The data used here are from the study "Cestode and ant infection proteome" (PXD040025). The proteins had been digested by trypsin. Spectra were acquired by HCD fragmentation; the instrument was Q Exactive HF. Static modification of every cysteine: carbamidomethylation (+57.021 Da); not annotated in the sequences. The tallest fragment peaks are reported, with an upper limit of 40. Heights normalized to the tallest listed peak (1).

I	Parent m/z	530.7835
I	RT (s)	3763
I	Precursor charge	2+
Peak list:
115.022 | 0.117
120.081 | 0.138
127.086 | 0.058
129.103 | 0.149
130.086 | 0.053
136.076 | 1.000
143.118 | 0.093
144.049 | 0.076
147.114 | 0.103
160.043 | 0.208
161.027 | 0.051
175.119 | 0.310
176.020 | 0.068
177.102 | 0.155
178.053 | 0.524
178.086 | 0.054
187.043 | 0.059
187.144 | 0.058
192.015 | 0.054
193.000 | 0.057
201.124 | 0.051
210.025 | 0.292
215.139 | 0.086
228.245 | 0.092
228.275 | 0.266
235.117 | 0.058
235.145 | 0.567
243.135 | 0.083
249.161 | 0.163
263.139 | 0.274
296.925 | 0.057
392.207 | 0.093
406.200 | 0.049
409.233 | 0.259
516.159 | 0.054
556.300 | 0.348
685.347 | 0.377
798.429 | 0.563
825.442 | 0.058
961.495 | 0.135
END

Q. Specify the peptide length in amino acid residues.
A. Length: 8 residues.

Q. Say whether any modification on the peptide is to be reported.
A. Negative.

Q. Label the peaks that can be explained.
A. 175.119 y1 +R; 409.233 y3 +PH; 556.300 y4 +F; 685.347 y5 +E; 798.429 y6 +L; 961.495 y7 +Y; 263.139 b2 +VY; 392.207 y3-17; 235.145 a2; 215.139 internal LE-28; 243.135 internal LE; 406.200 internal YLE; 120.081 imm(F); 136.076 imm(Y)

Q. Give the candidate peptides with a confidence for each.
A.
1. VYLEFPHR, 99%